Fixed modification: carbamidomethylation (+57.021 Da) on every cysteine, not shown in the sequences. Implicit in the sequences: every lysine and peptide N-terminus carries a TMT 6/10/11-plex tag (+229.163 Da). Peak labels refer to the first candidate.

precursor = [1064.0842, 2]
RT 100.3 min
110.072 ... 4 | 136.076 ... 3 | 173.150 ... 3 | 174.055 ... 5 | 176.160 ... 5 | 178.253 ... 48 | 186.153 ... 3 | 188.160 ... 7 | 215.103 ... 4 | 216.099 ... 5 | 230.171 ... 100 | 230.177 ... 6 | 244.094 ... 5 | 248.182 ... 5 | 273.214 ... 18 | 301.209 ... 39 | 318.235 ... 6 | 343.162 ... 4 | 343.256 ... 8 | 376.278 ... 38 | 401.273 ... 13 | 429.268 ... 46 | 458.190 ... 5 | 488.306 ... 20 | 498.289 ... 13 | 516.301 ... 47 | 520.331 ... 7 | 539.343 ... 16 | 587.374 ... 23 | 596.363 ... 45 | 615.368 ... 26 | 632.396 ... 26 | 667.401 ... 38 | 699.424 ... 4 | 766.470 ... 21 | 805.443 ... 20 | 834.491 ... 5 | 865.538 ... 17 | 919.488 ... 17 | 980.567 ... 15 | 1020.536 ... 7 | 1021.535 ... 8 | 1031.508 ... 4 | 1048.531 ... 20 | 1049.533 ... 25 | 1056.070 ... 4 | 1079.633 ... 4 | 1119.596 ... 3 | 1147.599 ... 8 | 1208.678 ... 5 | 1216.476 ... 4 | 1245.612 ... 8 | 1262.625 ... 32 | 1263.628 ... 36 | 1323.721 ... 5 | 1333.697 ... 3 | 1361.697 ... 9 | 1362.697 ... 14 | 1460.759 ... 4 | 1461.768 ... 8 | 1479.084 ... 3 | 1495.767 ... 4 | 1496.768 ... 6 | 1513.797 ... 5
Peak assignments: 376.278 is y1, 539.343 is y2, 596.363 is y3, 667.401 is y4, 766.470 is y5, 865.538 is y6, 980.567 is y7, 1079.633 is y8, 1208.678 is y9, 301.209 is b1, 429.268 is b2, 516.301 is b3, 615.368 is b4, 805.443 is b5, 919.488 is b6, 1048.531 is b7, 1147.599 is b8, 1262.625 is b9, 1361.697 is b10, 1460.759 is b11, 1495.767 is y11-NH3, 498.289 is b3-H2O, 1031.508 is b7-NH3, 1245.612 is b9-NH3, 1513.797 is b12-H2O, 273.214 is a1, 401.273 is a2, 488.306 is a3, 587.374 is a4, 1020.536 is a7, 1333.697 is a10, 215.103 is int. VD, 216.099 is int. QS, 244.094 is int. NE, 343.162 is int. NEV, 458.190 is int. NEVD, 136.076 is immonium Y, 230.171 is tag ion, 1021.535 is a7+i, 1049.533 is b7+i, 1263.628 is b9+i, 1362.697 is b10+i, 1496.768 is y11-NH3+i
Matches:
1. AQSVW(+3.99)NEVDVVAGYK 90%
PTMs: oxidation to kynurenine on W5
Calculated mass: 2126.1414 Da
Precursor mass error: +5.9 ppm
Intensity explained: 82%
Backbone bonds with an ion: 14 of 14
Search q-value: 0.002
Protein's organism: Desulfitobacterium hafniense
Neutral mass: 2126.154 Da
Order taken from the database: none

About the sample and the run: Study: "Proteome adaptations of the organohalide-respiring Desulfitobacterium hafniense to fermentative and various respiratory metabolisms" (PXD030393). The sample was taken from Desulfitobacterium hafniense DCB-2. Experimental condition: strain: DCB-2; material: cells; extract: OFF-Gel peptide fraction; fraction: 02. Protein cleavage by trypsin. Data were collected with HCD fragmentation on Orbitrap Fusion Lumos.